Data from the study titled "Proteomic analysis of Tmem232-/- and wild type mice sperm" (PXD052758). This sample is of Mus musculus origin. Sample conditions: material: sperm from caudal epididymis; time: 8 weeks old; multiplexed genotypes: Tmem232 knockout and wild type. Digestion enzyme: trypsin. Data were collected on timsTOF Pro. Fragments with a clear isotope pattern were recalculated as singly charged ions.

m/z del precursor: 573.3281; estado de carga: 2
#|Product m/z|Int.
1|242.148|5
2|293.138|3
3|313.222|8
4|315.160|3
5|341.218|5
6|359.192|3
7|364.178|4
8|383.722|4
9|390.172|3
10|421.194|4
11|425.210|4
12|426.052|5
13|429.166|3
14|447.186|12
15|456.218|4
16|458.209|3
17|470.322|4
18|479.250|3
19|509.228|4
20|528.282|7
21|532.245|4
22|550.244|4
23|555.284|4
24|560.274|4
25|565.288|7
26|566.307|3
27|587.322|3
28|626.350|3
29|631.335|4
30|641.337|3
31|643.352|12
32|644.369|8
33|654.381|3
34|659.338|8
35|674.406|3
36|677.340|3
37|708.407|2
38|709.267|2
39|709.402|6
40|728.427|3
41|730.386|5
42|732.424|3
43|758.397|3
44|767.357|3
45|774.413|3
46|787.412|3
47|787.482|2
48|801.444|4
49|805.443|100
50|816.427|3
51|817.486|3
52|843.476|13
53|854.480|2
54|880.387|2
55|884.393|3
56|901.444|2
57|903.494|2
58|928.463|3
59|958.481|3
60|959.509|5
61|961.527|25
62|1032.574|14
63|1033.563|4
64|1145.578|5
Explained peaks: 805.443: y(7) | 961.527: y(9) | 1032.574: y(10) | 447.186: internal-PYGE | 313.222: a(4) | 659.338: internal-PYGELV | 341.218: b(4) | 242.148: b(3) | 560.274: internal-PYGEL | 787.412: b(8) | 708.407: y(6)
Proposed peptide: IAGVPYGELVK [99%]
Mods: none
Chemical formula: C54H88N12O15
Error: -6.6 ppm
Matched intensity: 47%
Precursor neutral mass: 1144.642 Da
Specificity: one end was not made by the enzyme